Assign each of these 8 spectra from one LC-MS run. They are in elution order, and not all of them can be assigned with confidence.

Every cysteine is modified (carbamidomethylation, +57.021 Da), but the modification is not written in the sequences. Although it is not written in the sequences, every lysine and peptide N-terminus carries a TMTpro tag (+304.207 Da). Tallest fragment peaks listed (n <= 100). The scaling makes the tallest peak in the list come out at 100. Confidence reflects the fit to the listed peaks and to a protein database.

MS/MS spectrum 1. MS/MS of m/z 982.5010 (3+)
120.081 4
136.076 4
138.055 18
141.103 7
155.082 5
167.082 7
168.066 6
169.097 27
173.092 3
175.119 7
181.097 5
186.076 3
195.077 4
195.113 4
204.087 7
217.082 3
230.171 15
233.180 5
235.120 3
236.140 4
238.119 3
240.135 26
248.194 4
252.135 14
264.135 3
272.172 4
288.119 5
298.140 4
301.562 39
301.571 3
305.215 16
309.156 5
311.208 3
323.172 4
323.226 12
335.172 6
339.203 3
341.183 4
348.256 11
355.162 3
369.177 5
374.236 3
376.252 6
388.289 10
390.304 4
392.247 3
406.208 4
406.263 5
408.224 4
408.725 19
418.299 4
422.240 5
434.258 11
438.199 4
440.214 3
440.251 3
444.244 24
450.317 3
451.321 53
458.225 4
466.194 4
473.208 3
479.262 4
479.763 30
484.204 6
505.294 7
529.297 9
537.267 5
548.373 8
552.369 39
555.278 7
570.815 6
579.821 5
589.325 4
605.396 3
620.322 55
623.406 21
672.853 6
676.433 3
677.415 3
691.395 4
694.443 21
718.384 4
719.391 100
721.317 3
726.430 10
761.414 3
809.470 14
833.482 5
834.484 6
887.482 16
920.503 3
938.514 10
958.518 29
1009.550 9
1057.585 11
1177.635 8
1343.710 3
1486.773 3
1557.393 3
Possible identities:
1) Q[+0.9840]ADVPAAVT[+79.9663]DAAATTPAAEDAATK, 90%
Precursor error: +8.4 ppm | Intensity explained: 54%
Annotation: 141.103: PA-28 internal; 155.082: AT-18 internal; 169.097: PA internal; 173.092: AT internal; 240.135: PAA internal; 305.215: tag ion; 339.203: VPAA internal; 341.183: TPAA internal; 369.177: PAAE internal; 406.263: a1; 434.258: b1; 451.321: y1; 484.204: PAAED internal; 505.294: b2; 552.369: y2; 589.325: y9(2+); 605.396: y3-18; 620.322: b3; 623.406: y3; 676.433: y4-18; 677.415: y4-17; 691.395: a4; 694.443: y4; 719.391: b4; 761.414: y13(2+); 809.470: y5; 887.482: b6; 920.503: y6-18; 938.514: y6; 958.518: b7; 1009.550: y7; 1057.585: b8; 1177.635: y9

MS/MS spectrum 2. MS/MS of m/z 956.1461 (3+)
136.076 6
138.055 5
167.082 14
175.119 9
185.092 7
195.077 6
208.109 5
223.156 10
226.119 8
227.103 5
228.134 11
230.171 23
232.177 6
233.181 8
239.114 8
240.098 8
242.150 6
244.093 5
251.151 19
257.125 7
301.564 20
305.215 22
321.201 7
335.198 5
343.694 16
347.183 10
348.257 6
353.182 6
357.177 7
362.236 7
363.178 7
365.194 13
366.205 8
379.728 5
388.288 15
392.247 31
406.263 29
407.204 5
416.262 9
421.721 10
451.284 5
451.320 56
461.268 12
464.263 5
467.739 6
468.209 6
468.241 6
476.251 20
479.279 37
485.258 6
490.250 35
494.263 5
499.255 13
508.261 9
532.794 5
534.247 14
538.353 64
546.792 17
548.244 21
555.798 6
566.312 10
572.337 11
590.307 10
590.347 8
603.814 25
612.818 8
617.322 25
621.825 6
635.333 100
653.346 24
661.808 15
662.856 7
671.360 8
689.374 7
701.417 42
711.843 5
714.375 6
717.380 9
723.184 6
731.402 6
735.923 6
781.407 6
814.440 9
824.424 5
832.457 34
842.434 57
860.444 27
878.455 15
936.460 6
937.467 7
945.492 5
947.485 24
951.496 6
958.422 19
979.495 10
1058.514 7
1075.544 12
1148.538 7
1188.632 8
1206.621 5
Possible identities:
1) SSSS[+79.9663]PQHLNVQQLQDMYSK isolated at M+1, 98%
Intensity explained: 51% | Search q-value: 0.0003
Annotation: 136.076: imm. Y; 223.156: HL-28 internal; 226.119: PQ internal; 228.134: LN internal; 242.150: QL internal; 244.093: QD internal; 251.151: HL internal; 257.125: QQ internal; 305.215: tag ion; 357.177: LQD internal; 363.178: PQH internal; 365.194: HLN internal; 392.247: b1; 451.284: a2; 451.320: y1; 461.268: b2-18; 464.263: HLNV internal; 479.279: b2; 499.255: b7-98(2+); 538.353: y2; 548.244: b7(2+); 555.798: b8-98(2+); 566.312: b3; 590.307: PQHLN internal; 612.818: b9-98(2+); 635.333: b4-98; 661.808: b9(2+); 689.374: PQHLNV internal; 701.417: y3; 814.440: y4-18; 832.457: y4; 860.444: b6-98; 945.492: y13-18(2+); 947.485: y5; 958.422: b6; 1058.514: y6-17; 1075.544: y6; 1188.632: y7

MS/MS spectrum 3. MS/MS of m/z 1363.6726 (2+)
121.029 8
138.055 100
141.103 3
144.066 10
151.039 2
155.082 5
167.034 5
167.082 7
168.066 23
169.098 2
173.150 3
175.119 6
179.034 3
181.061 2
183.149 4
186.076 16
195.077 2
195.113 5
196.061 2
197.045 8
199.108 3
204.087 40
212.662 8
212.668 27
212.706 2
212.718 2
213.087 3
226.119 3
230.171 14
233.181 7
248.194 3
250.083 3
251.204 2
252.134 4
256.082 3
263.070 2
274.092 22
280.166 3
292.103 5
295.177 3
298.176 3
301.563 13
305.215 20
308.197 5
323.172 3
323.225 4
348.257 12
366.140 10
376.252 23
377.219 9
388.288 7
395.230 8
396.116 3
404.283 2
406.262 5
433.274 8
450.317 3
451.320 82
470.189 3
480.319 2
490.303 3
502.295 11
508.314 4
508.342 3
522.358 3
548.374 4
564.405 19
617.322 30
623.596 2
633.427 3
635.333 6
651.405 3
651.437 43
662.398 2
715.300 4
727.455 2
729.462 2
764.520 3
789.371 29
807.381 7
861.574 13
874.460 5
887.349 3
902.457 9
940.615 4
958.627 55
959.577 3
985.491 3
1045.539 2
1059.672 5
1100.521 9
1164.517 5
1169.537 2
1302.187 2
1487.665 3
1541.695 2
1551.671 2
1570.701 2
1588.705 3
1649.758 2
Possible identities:
1) AGS[+79.9663]DGDIM[+15.9949]DSSTETPPISIK isolated at M+1, 90%
Intensity explained: 44%
Annotation: 280.166: PIS-18 internal; 298.176: PIS internal; 305.215: tag ion; 308.197: PPI internal; 348.257: a1; 376.252: b1; 395.230: PPIS internal; 433.274: b2; 451.320: y1; 502.295: b3-98; 508.314: PPISI internal; 564.405: y2; 617.322: b4-98; 633.427: y3-18; 651.437: y3; 715.300: b4; 764.520: y4; 789.371: b6-98; 861.574: y5; 887.349: b6; 902.457: b7-98; 940.615: y6-18; 958.627: y6; 1059.672: y7; 1164.517: b9-98

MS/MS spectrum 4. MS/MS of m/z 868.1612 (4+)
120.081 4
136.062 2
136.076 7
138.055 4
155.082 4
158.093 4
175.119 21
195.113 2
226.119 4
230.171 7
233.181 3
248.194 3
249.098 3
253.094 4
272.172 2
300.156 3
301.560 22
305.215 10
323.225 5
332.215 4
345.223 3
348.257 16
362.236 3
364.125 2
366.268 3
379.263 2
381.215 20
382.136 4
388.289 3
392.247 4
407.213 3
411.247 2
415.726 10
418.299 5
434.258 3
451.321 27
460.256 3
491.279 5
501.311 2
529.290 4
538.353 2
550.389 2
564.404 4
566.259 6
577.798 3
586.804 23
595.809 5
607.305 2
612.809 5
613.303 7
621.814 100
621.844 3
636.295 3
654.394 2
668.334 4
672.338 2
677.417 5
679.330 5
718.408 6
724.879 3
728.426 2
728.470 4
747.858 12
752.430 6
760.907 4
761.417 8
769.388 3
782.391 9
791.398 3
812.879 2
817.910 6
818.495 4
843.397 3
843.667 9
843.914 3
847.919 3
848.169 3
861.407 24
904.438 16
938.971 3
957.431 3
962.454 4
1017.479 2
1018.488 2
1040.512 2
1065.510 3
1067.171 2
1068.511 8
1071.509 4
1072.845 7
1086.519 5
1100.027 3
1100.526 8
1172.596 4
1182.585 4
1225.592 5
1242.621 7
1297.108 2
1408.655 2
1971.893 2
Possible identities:
1) GRQDS[+79.9663]LNDYLDAIEHNGPARPGAASSSER isolated at M+2, 50%
2) GRQDSLNDY[+79.9663]LDAIEHN[+0.9840]GPARPGAASSSER isolated at M+1, 45%
Annotation under the best match: 136.076: imm. Y; 155.082: GP internal; 158.093: y1-17; 175.119: y1; 226.119: GPA internal; 300.156: LDA internal; 305.215: tag ion; 362.236: b1; 381.215: b4(2+); 415.726: b5-98(2+); 501.311: b2-17; 529.290: b7-98(2+); 586.804: b8-98(2+); 612.809: y13-18(2+); 613.303: y13-17(2+); 621.814: y13(2+); 636.295: y6; 668.334: b9-98(2+); 724.879: b10-98(2+); 761.417: b4; 782.391: b11-98(2+); 817.910: b12-98(2+); 843.397: y9-18; 861.407: y9; 938.971: b14-98(2+); 1071.509: y11-17; 1172.596: b8-98; 1225.592: y13-17; 1242.621: y13

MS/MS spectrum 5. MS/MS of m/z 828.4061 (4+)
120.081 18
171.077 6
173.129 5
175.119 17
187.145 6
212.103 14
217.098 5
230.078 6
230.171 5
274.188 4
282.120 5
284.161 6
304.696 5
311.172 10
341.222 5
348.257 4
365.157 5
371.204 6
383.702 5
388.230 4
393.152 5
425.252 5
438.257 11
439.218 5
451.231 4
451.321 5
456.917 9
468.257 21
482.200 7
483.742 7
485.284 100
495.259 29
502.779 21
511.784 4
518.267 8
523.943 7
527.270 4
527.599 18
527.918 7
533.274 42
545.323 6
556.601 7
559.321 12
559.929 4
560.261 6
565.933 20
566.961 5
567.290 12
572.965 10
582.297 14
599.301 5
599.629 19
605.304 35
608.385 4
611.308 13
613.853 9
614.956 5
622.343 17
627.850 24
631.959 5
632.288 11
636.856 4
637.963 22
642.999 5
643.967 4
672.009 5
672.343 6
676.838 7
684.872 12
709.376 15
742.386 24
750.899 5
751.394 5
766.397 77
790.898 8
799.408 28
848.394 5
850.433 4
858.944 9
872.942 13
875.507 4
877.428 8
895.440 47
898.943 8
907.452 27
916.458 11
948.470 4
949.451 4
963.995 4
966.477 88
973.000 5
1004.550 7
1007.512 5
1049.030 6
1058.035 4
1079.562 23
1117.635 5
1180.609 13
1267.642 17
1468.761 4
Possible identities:
1) FRT[+79.9663]PSELHNDNFSLSTIAEGSHPNVR isolated at M+1, 65%
2) FRTPS[+79.9663]ELHNDNFSLSTIAEGSHPNVR isolated at M+1, 30%
The doubt is over which residue is modified.
Annotation under the best match: 120.081: imm. F; 175.119: y1; 212.103: PN internal; 230.078: ND internal; 274.188: y2; 282.120: GSH internal; 304.696: b2(2+); 311.172: PNV internal; 371.204: y3-17; 383.702: y7(2+); 388.230: y3; 438.257: b5-98(2+); 439.218: y8-18(2+); 468.257: y4-17; 483.742: y9(2+); 485.284: y4; 502.779: b6-98(2+); 527.918: b10(3+); 559.321: b7-98(2+); 565.933: b11(3+); 582.297: y11-17(2+); 599.301: b7-18(2+); 608.385: b2; 614.956: b12(3+); 622.343: y5; 627.850: b8-98(2+); 643.967: b13(3+); 676.838: b8(2+); 684.872: b9-98(2+); 709.376: y6; 742.386: b10-98(2+); 766.397: y7; 799.408: b11-98(2+); 848.394: b11(2+); 872.942: b12-98(2+); 875.507: b5-98; 877.428: y8-18; 895.440: y8; 916.458: b13-98(2+); 948.470: y9-18; 949.451: y9-17; 966.477: y9; 973.000: b14-98(2+); 1004.550: b6-98; 1079.562: y10; 1117.635: b7-98; 1180.609: y11; 1267.642: y12

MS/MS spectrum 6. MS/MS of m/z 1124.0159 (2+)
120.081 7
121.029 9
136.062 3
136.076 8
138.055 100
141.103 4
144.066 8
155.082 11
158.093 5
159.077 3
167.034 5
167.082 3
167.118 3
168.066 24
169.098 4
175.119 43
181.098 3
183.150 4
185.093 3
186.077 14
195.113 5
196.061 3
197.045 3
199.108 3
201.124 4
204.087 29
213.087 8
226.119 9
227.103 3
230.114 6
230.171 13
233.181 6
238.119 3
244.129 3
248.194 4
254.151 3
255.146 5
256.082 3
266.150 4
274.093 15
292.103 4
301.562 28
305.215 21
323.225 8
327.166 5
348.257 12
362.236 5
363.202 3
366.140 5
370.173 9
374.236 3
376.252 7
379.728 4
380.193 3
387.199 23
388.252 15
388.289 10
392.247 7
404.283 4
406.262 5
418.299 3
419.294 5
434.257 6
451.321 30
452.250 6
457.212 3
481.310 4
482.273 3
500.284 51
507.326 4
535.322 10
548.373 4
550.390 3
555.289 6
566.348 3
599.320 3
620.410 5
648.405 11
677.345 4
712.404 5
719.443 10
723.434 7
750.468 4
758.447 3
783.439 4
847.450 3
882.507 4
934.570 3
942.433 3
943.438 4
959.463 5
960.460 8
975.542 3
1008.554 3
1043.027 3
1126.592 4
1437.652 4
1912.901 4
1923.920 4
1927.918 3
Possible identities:
1) M[+15.9949]FLAY[+79.9663]QDQSFDIPDR isolated at M+1, 50%
2) M[+15.9949]FLAYQDQS[+79.9663]FDIPDR isolated at M+1, 30%
The doubt is over which residue is modified.
Annotation under the best match: 120.081: imm. F; 136.076: imm. Y; 158.093: y1-17; 175.119: y1; 305.215: tag ion; 370.173: y3-17; 387.199: y3; 452.250: b1; 482.273: y4-18; 500.284: y4; 535.322: b2-64; 599.320: b2; 648.405: b3-64; 712.404: b3; 719.443: b4-64; 783.439: b4; 959.463: y8-18; 960.460: y8-18 M+1

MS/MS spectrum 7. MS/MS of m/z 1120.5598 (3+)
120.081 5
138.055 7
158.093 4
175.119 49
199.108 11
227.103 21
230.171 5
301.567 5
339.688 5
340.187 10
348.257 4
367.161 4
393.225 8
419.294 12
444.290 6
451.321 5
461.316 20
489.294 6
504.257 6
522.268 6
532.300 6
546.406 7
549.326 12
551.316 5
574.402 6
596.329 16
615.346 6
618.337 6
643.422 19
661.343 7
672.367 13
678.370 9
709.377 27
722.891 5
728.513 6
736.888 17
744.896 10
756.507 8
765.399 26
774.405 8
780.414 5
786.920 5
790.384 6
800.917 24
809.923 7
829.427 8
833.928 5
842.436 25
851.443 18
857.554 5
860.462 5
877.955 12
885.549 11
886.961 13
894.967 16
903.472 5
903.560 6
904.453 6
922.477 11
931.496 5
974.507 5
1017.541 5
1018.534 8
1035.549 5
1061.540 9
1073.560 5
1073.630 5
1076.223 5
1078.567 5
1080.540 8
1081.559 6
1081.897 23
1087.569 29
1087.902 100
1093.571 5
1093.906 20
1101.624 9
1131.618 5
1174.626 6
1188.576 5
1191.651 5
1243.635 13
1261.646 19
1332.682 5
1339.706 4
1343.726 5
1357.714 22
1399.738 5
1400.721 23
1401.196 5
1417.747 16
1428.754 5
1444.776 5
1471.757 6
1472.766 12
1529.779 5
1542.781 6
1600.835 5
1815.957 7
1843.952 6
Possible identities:
1) RLS[+79.9663]LESEGANEGATAAPELSALEEAFRR isolated at M+1, 70%
2) RLSLES[+79.9663]EGANEGATAAPELSALEEAFRR isolated at M+1, 30%
The doubt is over which residue is modified.
Annotation under the best match: 120.081: imm. F; 158.093: y1-17; 175.119: y1; 199.108: PE-28 internal; 227.103: PE internal; 339.688: y5(2+); 340.187: PEL internal; 461.316: b1; 504.257: EAFR internal; 532.300: y4-17; 546.406: a2; 549.326: y4; 551.316: b7-98(2+); 574.402: b2; 596.329: y10(2+); 615.346: b9-98(2+); 643.422: b3-98; 661.343: y5-17; 672.367: b10-98(2+); 678.370: y5; 709.377: y12(2+); 736.888: b11-98(2+); 744.896: y13(2+); 756.507: b4-98; 765.399: b12-98(2+); 780.414: y14(2+); 790.384: y6-17; 800.917: b13-98(2+); 851.443: b14-98(2+); 885.549: b5-98; 886.961: b15-98(2+); 894.967: y17(2+); 903.472: y7-17; 922.477: b16-98(2+); 974.507: y8-17; 1061.540: y9-17; 1078.567: y9; 1080.540: y21(2+); 1087.569: p-98(3+); 1087.902: p-98(3+) M+1; 1101.624: b7-98; 1174.626: y10-17; 1188.576: y23(2+); 1191.651: y10; 1343.726: b10-98; 1399.738: y12-18; 1400.721: y12-17; 1417.747: y12; 1471.757: y13-17; 1472.766: b11-98; 1529.779: b12-98; 1542.781: y14-17; 1600.835: b13-98; 1843.952: b16-98

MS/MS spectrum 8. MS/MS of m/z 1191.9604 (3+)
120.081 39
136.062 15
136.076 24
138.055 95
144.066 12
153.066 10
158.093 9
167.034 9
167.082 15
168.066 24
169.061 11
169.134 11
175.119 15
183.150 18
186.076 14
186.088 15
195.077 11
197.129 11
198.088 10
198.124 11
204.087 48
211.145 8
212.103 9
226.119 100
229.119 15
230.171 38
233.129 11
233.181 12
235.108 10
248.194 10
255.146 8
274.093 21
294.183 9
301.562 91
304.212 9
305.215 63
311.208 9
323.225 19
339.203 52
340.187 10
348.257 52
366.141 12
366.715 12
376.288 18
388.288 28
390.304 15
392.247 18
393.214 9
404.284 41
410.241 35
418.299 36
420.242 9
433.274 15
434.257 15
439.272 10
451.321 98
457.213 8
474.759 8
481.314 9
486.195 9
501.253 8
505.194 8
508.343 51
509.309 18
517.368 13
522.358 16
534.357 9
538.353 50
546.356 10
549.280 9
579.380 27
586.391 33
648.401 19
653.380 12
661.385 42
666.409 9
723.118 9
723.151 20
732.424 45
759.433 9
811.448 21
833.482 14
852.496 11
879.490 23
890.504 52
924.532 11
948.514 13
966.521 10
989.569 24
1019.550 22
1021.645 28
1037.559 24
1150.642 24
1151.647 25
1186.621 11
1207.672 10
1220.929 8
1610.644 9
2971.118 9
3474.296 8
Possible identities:
1) LQDAFSAIGQNADLDLPQIAVVGGQS[+79.9663]AGK isolated at M+2, 60%
2) LQDAFSAIGQN[+0.9840]ADLDLPQIAVVGGQS[+79.9663]AGK isolated at M+1, 25%
3) LQDAFSAIGQNADLDLPQ[+0.9840]IAVVGGQS[+79.9663]AGK isolated at M+1, 5%
The 1 Da shift has two readings: isotope or deamidation.
Annotation under the best match: 120.081: imm. F; 305.215: tag ion; 339.203: LPQ internal; 390.304: a1; 410.241: PQIA internal; 418.299: b1; 451.321: y1; 508.343: y2; 509.309: PQIAV internal; 546.356: b2; 579.380: y3; 648.401: y4-98; 661.385: b3; 732.424: b4; 833.482: y6-98; 879.490: b5; 890.504: y7-98; 948.514: b6-18; 966.521: b6; 989.569: y8-98; 1019.550: b7-18; 1037.559: b7; 1150.642: b8; 1151.647: b8 M+1; 1186.621: y9; 1207.672: b9

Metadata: The sample under study is from Mus musculus. Brains lysed, digested, labeled with 16 TMT tags and pooled; basic pH RP fractionation, 95% phosphopeptide enrichment and 5% whole proteome; nano-LC 2.5 h (proteome) or 4 h (phospho) gradient on Q Exactive HF. Sample conditions: material: brain. Enzyme: trypsin. The measurements used Q Exactive HF as the mass spectrometer and HCD for fragmentation.